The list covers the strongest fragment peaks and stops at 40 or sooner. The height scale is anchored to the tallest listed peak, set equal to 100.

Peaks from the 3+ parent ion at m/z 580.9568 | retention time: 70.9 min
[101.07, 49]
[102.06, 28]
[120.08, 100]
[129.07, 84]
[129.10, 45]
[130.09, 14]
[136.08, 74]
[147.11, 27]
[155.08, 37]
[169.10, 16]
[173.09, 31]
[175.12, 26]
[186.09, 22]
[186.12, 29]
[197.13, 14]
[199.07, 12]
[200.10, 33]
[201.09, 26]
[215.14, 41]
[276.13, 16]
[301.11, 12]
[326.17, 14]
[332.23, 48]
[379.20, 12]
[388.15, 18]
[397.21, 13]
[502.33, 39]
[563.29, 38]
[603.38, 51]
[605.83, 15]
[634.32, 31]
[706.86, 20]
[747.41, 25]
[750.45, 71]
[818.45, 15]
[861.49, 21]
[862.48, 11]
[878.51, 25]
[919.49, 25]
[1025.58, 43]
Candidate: AGAESDGQFQFTGIK(cam)K
Match probability: 90%
Mods: carbamidomethylation on K15; Molecular formula: C76H117N21O26; Monoisotopic mass: 1739.8479 Da; Error: +0.4 ppm; Share of listed intensity explained: 66%; Bond coverage: 11 of 15; From protein: ATP synthase F(0) complex subunit k, mitochondrial (Atp5mk, Q78IK2); Position in protein: 2-17; Protein's organism: Mus musculus; Measured neutral mass: 1739.849 Da; Residues the ladder does not order: A1-G2, S5-D6, G7-Q8, G13-I14
Peak annotations:
147.11 y1
332.23 y2
502.33 y4
603.38 y5
750.45 y6
878.51 y7
1025.58 y8
605.83 y10^2
706.86 y12^2
129.07 b2
200.10 b3
129.10 y1-18
130.09 y1-17
861.49 y7-17
101.07 a2
173.09 internal-AE-28
186.09 internal-GQ
201.09 internal-AE
276.13 internal-QF
301.11 internal-DGQ
388.15 internal-SDGQ
102.06 E immonium
120.08 F immonium

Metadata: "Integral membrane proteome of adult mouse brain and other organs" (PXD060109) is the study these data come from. organism=Mus musculus. Sample conditions: genotype: wild type; material: heart; extract: integral membrane fraction (carbonate-extracted); time: adult. The proteins had been digested by trypsin.